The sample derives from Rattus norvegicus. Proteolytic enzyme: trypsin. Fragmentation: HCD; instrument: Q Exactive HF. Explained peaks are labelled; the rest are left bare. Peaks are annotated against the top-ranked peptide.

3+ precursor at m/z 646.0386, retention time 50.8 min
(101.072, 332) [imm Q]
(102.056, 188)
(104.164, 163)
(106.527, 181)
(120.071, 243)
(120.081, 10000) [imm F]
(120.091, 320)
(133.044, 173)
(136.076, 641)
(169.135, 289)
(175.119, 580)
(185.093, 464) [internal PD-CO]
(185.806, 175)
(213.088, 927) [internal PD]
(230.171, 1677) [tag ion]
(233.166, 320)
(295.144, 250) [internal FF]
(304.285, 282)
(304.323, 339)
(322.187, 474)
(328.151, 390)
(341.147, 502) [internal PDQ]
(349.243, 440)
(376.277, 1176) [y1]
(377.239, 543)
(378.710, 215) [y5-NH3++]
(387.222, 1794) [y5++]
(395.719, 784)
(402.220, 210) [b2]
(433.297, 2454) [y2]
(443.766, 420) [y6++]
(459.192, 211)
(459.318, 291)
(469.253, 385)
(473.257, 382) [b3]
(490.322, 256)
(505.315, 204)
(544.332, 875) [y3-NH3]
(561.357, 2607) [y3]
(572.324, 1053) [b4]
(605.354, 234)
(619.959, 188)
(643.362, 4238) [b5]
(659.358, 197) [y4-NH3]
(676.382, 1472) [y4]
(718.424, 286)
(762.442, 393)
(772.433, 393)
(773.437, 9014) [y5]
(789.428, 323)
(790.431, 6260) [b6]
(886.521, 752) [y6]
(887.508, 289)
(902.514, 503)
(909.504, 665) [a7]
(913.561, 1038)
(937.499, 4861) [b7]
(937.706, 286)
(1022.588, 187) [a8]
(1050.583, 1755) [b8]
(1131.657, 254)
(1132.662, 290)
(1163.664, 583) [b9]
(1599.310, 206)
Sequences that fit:
1) [+229.1629]-GDAVAFFILPDQGK[+229.1629]	0.99
Modified residues: a TMT 6/10/11-plex tag on the N-terminus and a TMT 6/10/11-plex tag on K14
Molecular formula: C85[13C]8H144N18[15N]2O24
Calculated monoisotopic mass: 1935.0871 Da
Matched intensity: 82%
Source protein: Serpin family A member 4 (Serpina4, A0ABK0LIE8)
Taxon: Rattus norvegicus
Precursor neutral mass: 1935.094 Da
Order not fixed by the main ion series: G1-D2